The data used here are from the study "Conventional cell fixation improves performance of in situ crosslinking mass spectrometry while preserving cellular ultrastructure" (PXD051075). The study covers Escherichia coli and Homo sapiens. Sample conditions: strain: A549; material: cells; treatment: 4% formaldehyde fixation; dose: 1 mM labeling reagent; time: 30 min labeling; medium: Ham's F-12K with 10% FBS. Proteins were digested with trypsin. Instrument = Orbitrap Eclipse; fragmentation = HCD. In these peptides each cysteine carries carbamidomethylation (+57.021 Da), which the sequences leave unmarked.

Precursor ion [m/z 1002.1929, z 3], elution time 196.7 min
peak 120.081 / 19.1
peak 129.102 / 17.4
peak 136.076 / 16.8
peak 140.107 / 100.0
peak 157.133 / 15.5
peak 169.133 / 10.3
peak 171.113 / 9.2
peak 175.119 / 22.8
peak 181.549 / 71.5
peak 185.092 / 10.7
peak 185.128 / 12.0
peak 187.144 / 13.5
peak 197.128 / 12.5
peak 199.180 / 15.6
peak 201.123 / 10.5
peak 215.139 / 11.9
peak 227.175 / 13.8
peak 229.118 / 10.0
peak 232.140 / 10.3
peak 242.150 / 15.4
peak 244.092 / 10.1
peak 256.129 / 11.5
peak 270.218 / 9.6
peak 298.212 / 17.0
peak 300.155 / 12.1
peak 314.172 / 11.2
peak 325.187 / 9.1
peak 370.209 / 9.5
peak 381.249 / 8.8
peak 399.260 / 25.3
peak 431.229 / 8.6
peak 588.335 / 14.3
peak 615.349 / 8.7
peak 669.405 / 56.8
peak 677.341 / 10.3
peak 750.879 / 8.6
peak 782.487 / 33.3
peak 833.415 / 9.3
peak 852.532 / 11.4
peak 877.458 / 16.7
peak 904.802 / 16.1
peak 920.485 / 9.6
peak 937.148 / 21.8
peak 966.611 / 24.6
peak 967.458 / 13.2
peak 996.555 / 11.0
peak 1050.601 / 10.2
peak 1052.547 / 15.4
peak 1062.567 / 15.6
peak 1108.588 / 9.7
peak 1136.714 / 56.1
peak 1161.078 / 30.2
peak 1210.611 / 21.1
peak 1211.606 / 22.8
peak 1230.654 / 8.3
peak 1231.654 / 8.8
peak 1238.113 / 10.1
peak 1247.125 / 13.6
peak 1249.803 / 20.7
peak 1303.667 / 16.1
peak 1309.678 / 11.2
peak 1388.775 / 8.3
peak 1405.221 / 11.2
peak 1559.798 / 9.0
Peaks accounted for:
175.119 y1
232.140 y2
669.405 y6
782.487 y7
966.611 y8
1136.714 y10
1249.803 y11
215.139 b2
967.458 b9
197.128 b2-H2O
187.144 a2
325.187 internal-LPN
431.229 internal-SMVL
136.076 immonium Y
Candidate sequences:
1. LTGSYNTMVGNNEGSMVLGLK[Propionyl]LPNLLGR (0.40)
Measured neutral mass: 3003.557 Da